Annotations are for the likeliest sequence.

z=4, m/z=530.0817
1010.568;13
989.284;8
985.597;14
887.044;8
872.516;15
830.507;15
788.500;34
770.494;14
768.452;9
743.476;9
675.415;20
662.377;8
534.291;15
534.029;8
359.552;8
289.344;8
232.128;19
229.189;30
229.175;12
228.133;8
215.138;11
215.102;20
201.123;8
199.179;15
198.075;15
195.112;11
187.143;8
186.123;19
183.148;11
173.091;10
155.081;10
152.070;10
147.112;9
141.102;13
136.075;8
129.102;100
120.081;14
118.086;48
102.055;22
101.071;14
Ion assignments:
y1: 118.086
y2: 232.128
b6: 675.415
b7: 788.500
b15²⁺: 830.507
b16²⁺: 887.044
y2-NH3: 215.102
b7-H2O: 770.494
int PPPLE: 534.291
immonium E: 102.055
immonium F: 120.081
ID: KFTLGKIPLKPPPLELLNV 0.90
Error: -2.2 ppm
Cleavages seen: 6 of 18
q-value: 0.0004
Protein match: Nucleoporin NUP42 (NUP42, O15504)
Residues: 405-423
Species: Homo sapiens

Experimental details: In terms of species, the sample is from Homo sapiens. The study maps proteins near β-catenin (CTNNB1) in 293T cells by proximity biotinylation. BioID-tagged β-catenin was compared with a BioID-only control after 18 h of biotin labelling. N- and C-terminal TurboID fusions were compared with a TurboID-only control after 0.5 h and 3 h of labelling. Recorded for this sample: strain: HEK293T; material: cells, streptavidin pull-down of biotinylated proteins; treatment: biotin; dose: 500 µM biotin; time: 0.5 h biotin labelling; medium: DMEM with 10% fetal bovine serum. Digestion protease: trypsin. Note that the data were acquired on LTQ Orbitrap Velos with HCD fragmentation.